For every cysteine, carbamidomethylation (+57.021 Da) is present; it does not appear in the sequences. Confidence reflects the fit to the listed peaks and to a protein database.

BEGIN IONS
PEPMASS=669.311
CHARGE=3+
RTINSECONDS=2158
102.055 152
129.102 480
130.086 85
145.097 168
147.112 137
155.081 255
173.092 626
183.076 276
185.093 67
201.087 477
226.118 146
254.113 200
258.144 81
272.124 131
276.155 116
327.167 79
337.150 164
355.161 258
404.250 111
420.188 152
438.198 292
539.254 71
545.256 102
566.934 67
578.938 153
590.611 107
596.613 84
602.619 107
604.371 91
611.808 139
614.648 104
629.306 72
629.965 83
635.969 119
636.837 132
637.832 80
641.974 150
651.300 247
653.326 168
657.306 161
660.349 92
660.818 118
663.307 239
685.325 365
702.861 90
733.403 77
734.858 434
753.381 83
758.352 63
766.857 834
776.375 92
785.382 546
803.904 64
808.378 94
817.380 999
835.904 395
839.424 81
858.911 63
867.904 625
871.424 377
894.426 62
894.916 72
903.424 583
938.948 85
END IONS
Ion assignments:
mz,ion
147.112,y1
276.155,y2
404.250,y3
604.371,y5
733.403,y6
611.808,y10^2
685.325,y11^2
766.857,y12^2
817.380,y13^2
867.904,y14^2
578.938,y14^3
903.424,y15^2
602.619,y15^3
938.948,y16^2
201.087,b2
272.124,b3
129.102,y1-H2O
130.086,y1-NH3
258.144,y2-H2O
653.326,y11-CH4SO^2
734.858,y12-CH4SO^2
785.382,y13-CH4SO^2
808.378,y13-H2O^2
835.904,y14-CH4SO^2
871.424,y15-CH4SO^2
894.426,y15-H2O^2
894.916,y15-NH3^2
183.076,b2-H2O
254.113,b3-H2O
355.161,b4-H2O
102.055,a1
173.092,a2
663.307,precursor-H2O^3
Assignment: EAATTYM(ox)REGM(ox)ESIKEK, probability 0.99
Molecular formula: C82H136N22O32S2
Share of listed intensity explained: 72%
Backbone bonds with an ion: 12 of 16
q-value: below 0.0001
Order not fixed by the main ion series: R8-M11, S13-I14

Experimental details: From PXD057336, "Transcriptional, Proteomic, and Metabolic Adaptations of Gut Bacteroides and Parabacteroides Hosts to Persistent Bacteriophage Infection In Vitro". Enzyme: trypsin. The measurements used Orbitrap Exploris 480 as the mass spectrometer and HCD for fragmentation.